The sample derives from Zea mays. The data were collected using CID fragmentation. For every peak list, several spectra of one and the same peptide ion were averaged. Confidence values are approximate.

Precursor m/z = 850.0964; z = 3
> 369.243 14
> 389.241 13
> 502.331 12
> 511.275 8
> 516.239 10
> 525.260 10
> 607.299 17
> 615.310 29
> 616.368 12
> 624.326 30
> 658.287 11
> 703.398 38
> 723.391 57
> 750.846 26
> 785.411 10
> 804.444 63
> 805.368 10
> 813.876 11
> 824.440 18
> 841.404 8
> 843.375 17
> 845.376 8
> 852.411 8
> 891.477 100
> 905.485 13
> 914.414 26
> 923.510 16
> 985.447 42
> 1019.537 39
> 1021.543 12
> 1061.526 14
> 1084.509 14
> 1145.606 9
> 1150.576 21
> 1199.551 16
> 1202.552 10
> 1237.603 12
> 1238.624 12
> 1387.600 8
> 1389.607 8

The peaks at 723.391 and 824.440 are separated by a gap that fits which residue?
Between the peaks lies a gap of 101.049, matching threonine (T), for which the residue mass is 101.048.

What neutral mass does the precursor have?
Subtract 1.00728 from the m/z and multiply the result by 3: 2547.267 Da.

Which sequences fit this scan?
ALENPVVTVQEMSMQSTSNLTIR - 0.99

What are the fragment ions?
389.241: y3+
502.331: y4+
525.260: b5+
607.299: b6-NH3+
616.368: y5+
624.326: b6+
703.398: y6+
723.391: b7+
804.444: y7+
824.440: b8+
891.477: y8+
905.485: b9-H2O+
923.510: b9+
1019.537: y9+
1150.576: y10+
1237.603: y11+
1238.624: y11+ isotope

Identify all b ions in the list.
b5, b6, b7, b8 and b9.